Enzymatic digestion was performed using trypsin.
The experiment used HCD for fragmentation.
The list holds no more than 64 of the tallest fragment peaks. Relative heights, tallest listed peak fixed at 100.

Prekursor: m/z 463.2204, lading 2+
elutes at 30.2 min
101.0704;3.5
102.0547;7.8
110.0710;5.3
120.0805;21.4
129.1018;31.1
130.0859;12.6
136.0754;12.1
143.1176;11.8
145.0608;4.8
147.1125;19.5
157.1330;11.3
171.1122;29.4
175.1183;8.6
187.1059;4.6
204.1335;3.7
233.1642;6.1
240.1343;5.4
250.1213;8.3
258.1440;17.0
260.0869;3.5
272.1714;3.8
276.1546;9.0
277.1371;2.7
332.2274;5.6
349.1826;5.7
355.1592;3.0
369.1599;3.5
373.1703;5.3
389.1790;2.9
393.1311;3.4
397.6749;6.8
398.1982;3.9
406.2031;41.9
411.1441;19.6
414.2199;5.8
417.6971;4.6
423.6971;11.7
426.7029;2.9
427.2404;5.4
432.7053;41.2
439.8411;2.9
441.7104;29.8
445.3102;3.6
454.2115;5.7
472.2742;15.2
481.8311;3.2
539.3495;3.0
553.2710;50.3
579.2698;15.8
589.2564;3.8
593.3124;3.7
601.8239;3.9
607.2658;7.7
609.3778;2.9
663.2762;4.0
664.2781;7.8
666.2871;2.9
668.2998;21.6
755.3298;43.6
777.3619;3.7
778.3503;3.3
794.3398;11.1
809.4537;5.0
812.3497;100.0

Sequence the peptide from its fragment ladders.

Converting the precursor at m/z 463.2204 (2+) to neutral mass gives 924.426 Da.

Stepping through the y ions from the C-terminus, beginning from water plus a proton (19.018):
y1 175.1183: +156.1005 = R
y3 349.1826: +174.0643 = possibly S + S
y4 406.2031: +57.0205 = G
y5 553.2710: +147.0679 = F
y6 668.2998: +115.0288 = D
y7 755.3298: +87.0300 = S
y8 812.3497: +57.0199 = G
Difference between MH+ and the last y ion: 113.08 = L/I

From a start of one proton (1.007), the b ions read from the N-terminal end:
b2 171.1122: +170.1049 = possibly A + V, or G + L/I
b3 258.1440: +87.0318 = S
b4 373.1703: +115.0263 = D

So far the sequence reads LGSDFG[gap 174.0643]R, with masses in place of the unread parts. Leu and Ile weigh the same, so both are written L.

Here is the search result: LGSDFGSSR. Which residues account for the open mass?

- SS: calculated 174.064, observed 174.0643
Peptide mass: 924.430 Da (calculated).

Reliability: 99%
Peak assignments: imm F = 120.08; a2 = 143.12; internal GS = 145.06; b2 = 171.11; y1 = 175.12; b3-H2O = 240.13; b3 = 258.14; internal GSD = 260.09; y5^2 = 277.14; y3 = 349.18; b4-H2O = 355.16; y7-H2O^2 = 369.16; b4 = 373.17; y4-NH3 = 389.18; y8-H2O^2 = 397.67; y4 = 406.20; precursor-H2O^2 = 454.21; y5 = 553.27; y6 = 668.30; y7 = 755.33; y8-H2O = 794.34; y8 = 812.35